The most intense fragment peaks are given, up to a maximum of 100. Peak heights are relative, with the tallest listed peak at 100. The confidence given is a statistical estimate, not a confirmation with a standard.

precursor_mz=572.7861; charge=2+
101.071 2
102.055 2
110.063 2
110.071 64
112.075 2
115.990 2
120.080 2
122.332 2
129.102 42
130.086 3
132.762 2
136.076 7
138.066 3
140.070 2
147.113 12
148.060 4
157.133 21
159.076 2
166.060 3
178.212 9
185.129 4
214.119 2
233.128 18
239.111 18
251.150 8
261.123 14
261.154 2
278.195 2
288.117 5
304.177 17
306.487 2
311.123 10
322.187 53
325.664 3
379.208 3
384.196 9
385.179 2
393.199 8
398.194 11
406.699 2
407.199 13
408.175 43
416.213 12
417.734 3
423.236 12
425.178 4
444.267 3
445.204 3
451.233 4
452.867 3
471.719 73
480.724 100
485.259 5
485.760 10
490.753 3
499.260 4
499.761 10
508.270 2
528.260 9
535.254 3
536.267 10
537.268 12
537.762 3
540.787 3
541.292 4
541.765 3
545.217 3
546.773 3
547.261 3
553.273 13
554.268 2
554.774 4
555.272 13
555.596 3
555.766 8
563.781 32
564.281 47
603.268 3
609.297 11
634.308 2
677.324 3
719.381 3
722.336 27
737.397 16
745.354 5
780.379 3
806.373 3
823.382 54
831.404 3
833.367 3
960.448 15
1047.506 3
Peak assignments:
m/z 148.06: y1+ +E
m/z 311.12: y2+ +Y
m/z 408.18: y3+ +P
m/z 536.27: y4+ +K
m/z 722.34: y6+ +AD
m/z 823.38: y7+ +T
m/z 960.45: y8+ +H
m/z 480.72: y8++
m/z 537.27: y9++ +L
m/z 185.13: b2+ +AL
m/z 322.19: b3+ +H
m/z 423.24: b4+ +T
m/z 609.30: b6+ +AD
m/z 737.40: b7+ +K
m/z 417.73: b8++ +P
m/z 499.26: b9++ +Y
m/z 471.72: y8-H2O++
m/z 528.26: y9-H2O++
m/z 304.18: b3-H2O+
m/z 719.38: b7-H2O+
m/z 490.75: b9-NH3++
m/z 157.13: a2+
m/z 563.78: parent-H2O++
m/z 564.28: parent-NH3++
m/z 233.13: int. PY-CO
m/z 239.11: int. HT
m/z 251.15: int. LH
m/z 261.12: int. PY
m/z 288.12: int. TAD
m/z 416.21: int. TADK
m/z 425.18: int. HTAD
m/z 102.06: E immonium
m/z 110.07: H immonium
m/z 136.08: Y immonium
m/z 537.76: y9++ iso1
Peptide call: ALHTADKPYE - moderate; ALHTGEKPYE - very low

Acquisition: Recorded for this sample: run type: standard; material: synthetic tryptic peptide pool. The instrument was Orbitrap Fusion ETD, and the fragmentation method was HCD. The peptides are synthetic standards.